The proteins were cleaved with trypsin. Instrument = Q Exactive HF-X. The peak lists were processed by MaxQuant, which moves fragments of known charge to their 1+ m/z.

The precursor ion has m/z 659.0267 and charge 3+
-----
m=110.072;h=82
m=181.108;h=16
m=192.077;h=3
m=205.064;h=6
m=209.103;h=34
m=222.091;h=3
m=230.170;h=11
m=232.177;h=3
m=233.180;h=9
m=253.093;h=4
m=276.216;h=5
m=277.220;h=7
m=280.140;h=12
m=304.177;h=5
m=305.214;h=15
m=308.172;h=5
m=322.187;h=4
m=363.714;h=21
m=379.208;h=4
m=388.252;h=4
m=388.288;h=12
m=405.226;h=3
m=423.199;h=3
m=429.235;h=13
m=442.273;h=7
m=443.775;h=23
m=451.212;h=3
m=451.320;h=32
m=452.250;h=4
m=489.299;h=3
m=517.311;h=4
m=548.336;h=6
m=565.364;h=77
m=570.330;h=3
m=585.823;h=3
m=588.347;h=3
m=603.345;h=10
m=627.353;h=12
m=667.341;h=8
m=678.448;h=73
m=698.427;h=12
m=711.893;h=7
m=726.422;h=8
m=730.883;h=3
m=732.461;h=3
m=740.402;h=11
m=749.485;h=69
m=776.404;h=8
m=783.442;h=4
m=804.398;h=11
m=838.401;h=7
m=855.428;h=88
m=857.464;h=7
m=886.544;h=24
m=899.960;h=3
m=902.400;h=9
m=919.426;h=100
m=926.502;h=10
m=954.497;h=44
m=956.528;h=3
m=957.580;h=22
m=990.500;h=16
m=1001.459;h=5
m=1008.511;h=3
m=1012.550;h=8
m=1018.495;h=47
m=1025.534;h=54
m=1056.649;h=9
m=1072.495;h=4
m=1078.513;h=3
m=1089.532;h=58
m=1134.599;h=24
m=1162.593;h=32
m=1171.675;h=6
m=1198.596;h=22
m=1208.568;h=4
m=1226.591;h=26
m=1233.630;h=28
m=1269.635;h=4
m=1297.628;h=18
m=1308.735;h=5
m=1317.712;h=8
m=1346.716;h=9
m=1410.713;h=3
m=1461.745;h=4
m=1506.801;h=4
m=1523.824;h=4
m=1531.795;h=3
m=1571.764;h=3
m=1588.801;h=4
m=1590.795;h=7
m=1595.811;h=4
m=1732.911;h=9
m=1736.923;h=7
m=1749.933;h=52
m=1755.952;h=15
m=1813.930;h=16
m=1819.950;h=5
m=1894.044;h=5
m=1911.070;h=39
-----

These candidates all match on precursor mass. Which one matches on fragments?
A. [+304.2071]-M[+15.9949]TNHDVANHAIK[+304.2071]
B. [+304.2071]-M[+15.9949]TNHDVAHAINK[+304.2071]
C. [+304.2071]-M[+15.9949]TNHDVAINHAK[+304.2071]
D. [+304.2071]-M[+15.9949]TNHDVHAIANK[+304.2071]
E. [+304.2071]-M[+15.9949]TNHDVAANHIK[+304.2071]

Candidate B. Matched b and y ion counts: 15 for A, 21 for B, 15 for C, 16 for D and 15 for E.

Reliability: secure
Peak identities:
451.320 → y1
565.364 → y2
678.448 → y3
749.485 → y4
886.544 → y5
443.775 → y5^2+
957.580 → y6
1056.649 → y7
1171.675 → y8
1308.735 → y9
711.893 → y10^2+
1523.824 → y11
452.250 → b1
667.341 → b3
804.398 → b4
919.426 → b5
1018.495 → b6
1089.532 → b7
1226.591 → b8
1297.628 → b9
1410.713 → b10
548.336 → y2-NH3
732.461 → y4-NH3
1506.801 → y11-NH3
489.299 → b2-CH4SO
603.345 → b3-CH4SO
740.402 → b4-CH4SO
855.428 → b5-CH4SO
902.400 → b5-NH3
451.212 → b5-H2O^2+
954.497 → b6-CH4SO
1025.534 → b7-CH4SO
1162.593 → b8-CH4SO
1233.630 → b9-CH4SO
1346.716 → b10-CH4SO
776.404 → a4
990.500 → a6
1198.596 → a8
1269.635 → a9
181.108 → AH-CO internal
209.103 → AH internal
253.093 → HD internal
280.140 → AHA internal
308.172 → VAH internal
322.187 → HAI internal
379.208 → VAHA internal
423.199 → HDVA internal
110.072 → immonium H
305.214 → whole tag